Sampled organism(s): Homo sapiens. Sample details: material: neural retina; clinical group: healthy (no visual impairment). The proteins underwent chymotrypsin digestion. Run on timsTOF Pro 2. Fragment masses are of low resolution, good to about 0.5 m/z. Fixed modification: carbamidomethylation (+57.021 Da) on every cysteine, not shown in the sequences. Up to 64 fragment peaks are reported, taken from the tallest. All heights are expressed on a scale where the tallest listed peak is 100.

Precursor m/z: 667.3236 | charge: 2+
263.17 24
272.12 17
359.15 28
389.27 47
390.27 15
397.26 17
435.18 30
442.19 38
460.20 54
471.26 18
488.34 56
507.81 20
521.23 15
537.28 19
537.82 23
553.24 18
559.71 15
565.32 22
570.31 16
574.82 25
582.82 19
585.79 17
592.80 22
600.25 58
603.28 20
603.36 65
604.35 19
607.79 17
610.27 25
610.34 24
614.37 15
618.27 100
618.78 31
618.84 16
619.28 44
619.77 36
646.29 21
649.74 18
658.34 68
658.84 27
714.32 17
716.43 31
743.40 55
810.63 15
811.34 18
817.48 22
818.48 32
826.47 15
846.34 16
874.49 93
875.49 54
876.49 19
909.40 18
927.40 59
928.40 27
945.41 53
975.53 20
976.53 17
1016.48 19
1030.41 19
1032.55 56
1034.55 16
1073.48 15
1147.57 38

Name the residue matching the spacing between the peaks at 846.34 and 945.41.
Spacing 99.07 -> valine (V), residue mass 99.07.

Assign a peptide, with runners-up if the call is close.
1. DADGTGTIDVKEL - confident

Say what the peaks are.
618.27 is b7, 874.49 is y8, 658.34 is precursor-18(2+), 603.36 is y5, 927.40 is b10-18, 600.25 is b7-18, 1032.55 is y10, 488.34 is y4, 875.49 is y8 13C, 460.20 is b5, 945.41 is b10, 389.27 is y3, 1147.57 is y11, 442.19 is b5-18, 716.43 is y6, 359.15 is b4, 928.40 is b10-18 13C, 817.48 is y7, 975.53 is y9, 604.35 is y5 13C, 471.26 is y4-17, 846.34 is b9, 1073.48 is b11, 390.27 is y3 13C

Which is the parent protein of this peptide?
Centrin-2 (CETN2, P41208), residues 41 to 53.

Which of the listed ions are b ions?
b4, b5, b7, b9, b10 and b11.

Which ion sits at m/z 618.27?
The ion b7 gives the peak at m/z 618.27; it corresponds to the first 7 residues (DADGTGT), charge 1+.